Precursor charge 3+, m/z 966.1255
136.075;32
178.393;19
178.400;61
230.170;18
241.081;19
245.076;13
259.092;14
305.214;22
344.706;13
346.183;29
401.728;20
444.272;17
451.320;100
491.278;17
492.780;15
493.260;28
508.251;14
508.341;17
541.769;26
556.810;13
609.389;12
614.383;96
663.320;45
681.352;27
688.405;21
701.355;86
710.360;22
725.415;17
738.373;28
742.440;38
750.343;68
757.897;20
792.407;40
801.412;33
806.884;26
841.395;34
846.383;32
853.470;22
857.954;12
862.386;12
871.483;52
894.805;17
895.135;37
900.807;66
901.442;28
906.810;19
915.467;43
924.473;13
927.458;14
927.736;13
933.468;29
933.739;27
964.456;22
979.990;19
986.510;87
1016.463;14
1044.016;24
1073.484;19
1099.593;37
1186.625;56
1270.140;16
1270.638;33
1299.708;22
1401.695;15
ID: [TMTpro]-RTGS[Phospho]NIS[Phospho]GASSDISLDEQYK[TMTpro]
Probability correct: 75%
Also possible: [TMTpro]-RT[Phospho]GSNIS[Phospho]GASSDISLDEQYK[TMTpro], probability 10%; [TMTpro]-RTGS[Phospho]NISGASS[Phospho]DISLDEQYK[TMTpro], probability 5%; [TMTpro]-RTGS[Phospho]NISGAS[Phospho]SDISLDEQYK[TMTpro], probability 5%
Protein match: Oxysterol-binding protein 1 (OSBP, P22059); Residues: 376-395; Species: Homo sapiens; Measured neutral mass: 2895.355 Da
Annotation (top candidate): {"y1": 451.320, "y2": 614.383, "y3": 742.440, "y4": 871.483, "y5": 986.510, "y6": 1099.593, "y7": 1186.625, "y8": 1299.708, "y3-NH3": 725.415, "y4-H2O": 853.470, "b4-H3PO4": 688.405, "b4-H3PO4^2": 344.706, "b5-H3PO4^2": 401.728, "b7-H3PO4^2": 541.769, "b12-H3PO4^2": 750.343, "b13-H3PO4^2": 806.884, "b16-H3PO4^2": 964.456, "precursor-H3PO4^3": 933.468, "DE internal": 245.076, "Y immonium": 136.075, "intact tag": 305.214}

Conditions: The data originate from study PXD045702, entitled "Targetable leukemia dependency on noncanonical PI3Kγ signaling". The sample comes from Homo sapiens. Sample details: extract: phosphopeptide enrichment (Fe-NTA). The protease used was trypsin. The mass spectrometer used was Orbitrap Fusion Lumos, with HCD as the fragmentation method.